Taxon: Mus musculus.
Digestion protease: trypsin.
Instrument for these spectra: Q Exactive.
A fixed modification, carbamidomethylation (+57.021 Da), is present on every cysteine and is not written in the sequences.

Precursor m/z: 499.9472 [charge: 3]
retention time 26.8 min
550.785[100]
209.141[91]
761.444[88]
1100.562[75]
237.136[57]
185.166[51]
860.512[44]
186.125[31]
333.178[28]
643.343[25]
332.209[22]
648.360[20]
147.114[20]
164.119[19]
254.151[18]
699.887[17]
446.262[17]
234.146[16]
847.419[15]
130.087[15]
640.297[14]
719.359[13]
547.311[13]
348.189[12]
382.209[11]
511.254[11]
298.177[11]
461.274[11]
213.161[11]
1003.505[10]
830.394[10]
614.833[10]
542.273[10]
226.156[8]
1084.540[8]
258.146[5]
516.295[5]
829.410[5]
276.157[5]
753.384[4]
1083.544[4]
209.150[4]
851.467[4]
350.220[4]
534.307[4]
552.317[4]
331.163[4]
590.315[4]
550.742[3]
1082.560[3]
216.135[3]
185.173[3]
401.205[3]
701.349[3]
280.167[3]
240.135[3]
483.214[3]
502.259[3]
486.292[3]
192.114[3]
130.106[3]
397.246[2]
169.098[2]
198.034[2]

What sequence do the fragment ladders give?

Precursor m/z 499.9472 at 3+ works out to 1496.820 Da neutral mass.

The y ions, taken from the C-terminus, build up from water plus a proton (19.018):
y1 147.114: +128.096 = K
y2 234.146: +87.032 = S
y3 348.189: +114.043 = N
y4 461.274: +113.085 = L/I
y5 590.315: +129.041 = E
y6 719.359: +129.044 = E
y7 847.419: +128.060 = Q
y 1003.505: +156.086 = possibly R, or G + V (order not shown)
y 1100.562: +97.057 = P
Intact peptide (MH+) less the final y ion: 397.27 = an unassigned stretch

So far the sequence reads (397.27 Da)P(156.086 Da)QEELNSK, with masses in place of the unread parts. Read L as L or I.

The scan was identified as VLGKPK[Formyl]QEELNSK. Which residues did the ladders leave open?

- VLGK: calculated 397.269, observed 397.27
- K[Formyl]: calculated 156.090, observed 156.086
Total: 1496.820 Da calculated, 1496.820 Da from the precursor.

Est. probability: 0.90
Assigned peaks:
147.114  y1
234.146  y2
348.189  y3
461.274  y4
590.315  y5
719.359  y6
847.419  y7
1003.505  y8
502.259  y8(2+)
1100.562  y9
550.785  y9(2+)
614.833  y10(2+)
643.343  y11(2+)
699.887  y12(2+)
213.161  b2
130.087  y1-NH3
216.135  y2-H2O
331.163  y3-NH3
701.349  y6-H2O
829.410  y7-H2O
830.394  y7-NH3
1082.560  y9-H2O
1083.544  y9-NH3
542.273  y9-NH3(2+)
185.166  a2
186.125  int GK
226.156  int KP
254.151  int PK[Formyl]
382.209  int PK[Formyl]Q
511.254  int PK[Formyl]QE
640.297  int PK[Formyl]QEE
753.384  int PK[Formyl]QEEL